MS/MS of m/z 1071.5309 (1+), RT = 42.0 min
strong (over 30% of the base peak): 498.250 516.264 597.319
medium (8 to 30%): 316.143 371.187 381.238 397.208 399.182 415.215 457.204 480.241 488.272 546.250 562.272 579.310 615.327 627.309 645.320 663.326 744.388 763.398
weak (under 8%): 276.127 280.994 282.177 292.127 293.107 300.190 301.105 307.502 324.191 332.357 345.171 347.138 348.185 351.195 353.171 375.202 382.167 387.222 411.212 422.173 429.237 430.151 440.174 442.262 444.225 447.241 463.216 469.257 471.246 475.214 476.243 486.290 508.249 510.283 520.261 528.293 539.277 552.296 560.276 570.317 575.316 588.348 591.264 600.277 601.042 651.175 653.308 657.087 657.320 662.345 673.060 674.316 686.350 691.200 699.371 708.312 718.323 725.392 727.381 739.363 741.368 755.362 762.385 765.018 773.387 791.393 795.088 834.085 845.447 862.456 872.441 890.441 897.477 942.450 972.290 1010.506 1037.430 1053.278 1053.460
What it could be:
- SEVVTVFQY | very high
Modified residues: none
Precursor error: -4.5 ppm
Bonds covered: 6 of 8
Protein's organism: Homo sapiens
Observed mass: 1070.524 Da
Residues the ladder does not order: S1-V3
What each peak is:
internal FQ	276.13
internal VVT-H2O	282.18
y2-H2O+	292.13
internal VVT	300.19
b3+	316.14
internal TVF	348.19
internal VFQ	375.20
a4+	387.22
b4-H2O+	397.21
b4+	415.22
y3+	457.20
internal TVFQ	476.24
a5+	488.27
b5-H2O+	498.25
b5+	516.26
b6-H2O+	597.32
b6+	615.33
y5+	657.32
y6-NH3+	739.36
b7-H2O+	744.39
b7+	762.39
a8+	862.46
b8-H2O+	872.44
b8+	890.44

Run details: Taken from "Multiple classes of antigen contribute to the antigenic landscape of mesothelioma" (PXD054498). The analysed material came from Homo sapiens. Experimental condition: material: pleural effusion cells; clinical group: epithelioid malignant pleural mesothelioma; extract: HLA class I peptides (W6/32 immunoprecipitation). The peptides went into the measurement without being digested by a protease. Spectra were acquired on Bruker Daltonics timsTOF series.